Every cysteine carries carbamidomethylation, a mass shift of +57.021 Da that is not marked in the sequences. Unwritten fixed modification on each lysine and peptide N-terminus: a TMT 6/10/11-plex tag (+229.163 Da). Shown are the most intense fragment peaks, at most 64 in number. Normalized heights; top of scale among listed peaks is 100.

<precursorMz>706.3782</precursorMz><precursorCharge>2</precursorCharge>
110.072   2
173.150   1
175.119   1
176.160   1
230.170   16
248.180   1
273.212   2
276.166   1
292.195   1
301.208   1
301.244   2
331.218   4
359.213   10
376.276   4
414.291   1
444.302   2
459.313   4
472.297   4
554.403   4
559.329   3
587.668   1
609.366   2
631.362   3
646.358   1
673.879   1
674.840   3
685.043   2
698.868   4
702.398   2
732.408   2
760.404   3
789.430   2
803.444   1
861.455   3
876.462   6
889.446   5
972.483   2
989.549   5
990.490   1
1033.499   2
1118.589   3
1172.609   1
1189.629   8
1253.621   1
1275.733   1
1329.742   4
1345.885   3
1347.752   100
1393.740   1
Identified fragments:
m/z 376.28: y1
m/z 359.21: b1
m/z 472.30: b2
m/z 559.33: b3
m/z 646.36: b4
m/z 760.40: b5
m/z 889.45: b6
m/z 459.31: y2-CH4SO
m/z 702.40: y4-CH4SO
m/z 789.43: y5-CH4SO
m/z 876.46: y6-CH4SO
m/z 989.55: y7-CH4SO
m/z 972.48: b7-CH4SO
m/z 331.22: a1
m/z 444.30: a2
m/z 732.41: a5
m/z 861.46: a6
m/z 230.17: cleaved tag
Putative IDs:
1) ELSSNEM(ox)K | 90%
Modified residues: oxidation on M7
Mass error: -0.8 ppm
Matched intensity: 32%
Measured neutral mass: 1410.742 Da
Order not fixed by the main ion series: none

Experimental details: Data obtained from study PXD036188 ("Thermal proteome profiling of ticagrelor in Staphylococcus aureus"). Material from Staphylococcus aureus was analysed. Experimental condition: tmt mix: ticagrelor doses and temperatures (2D thermal proteome profiling). The enzyme used for digestion was trypsin. Run on Q Exactive.